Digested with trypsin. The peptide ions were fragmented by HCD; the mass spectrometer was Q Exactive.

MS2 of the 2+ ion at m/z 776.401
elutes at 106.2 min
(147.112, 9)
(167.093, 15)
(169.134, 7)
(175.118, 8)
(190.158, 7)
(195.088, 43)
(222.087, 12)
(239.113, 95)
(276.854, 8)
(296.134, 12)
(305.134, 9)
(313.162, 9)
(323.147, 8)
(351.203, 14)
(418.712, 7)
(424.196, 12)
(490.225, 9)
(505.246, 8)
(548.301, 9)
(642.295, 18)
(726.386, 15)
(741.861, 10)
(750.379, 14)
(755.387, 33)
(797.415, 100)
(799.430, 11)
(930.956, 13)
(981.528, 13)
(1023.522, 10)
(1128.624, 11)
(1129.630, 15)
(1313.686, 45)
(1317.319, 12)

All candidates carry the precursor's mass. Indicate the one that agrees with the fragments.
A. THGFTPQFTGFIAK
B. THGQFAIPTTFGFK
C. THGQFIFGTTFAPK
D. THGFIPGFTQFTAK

Final answer: B, THGQFAIPTTFGFK.

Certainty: high, 99%
Fragment matches: 147.112 [y1]; 167.093 [int(HG-28)]; 195.088 [int(HG)]; 239.113 [b2]; 296.134 [b3]; 323.147 [int(HGQ)]; 351.203 [y3]; 424.196 [b4]; 642.295 [b6]; 755.387 [b7]; 797.415 [y7]; 981.528 [y9]; 1128.624 [y10]; 1129.630 [y10 13C]; 1313.686 [y12]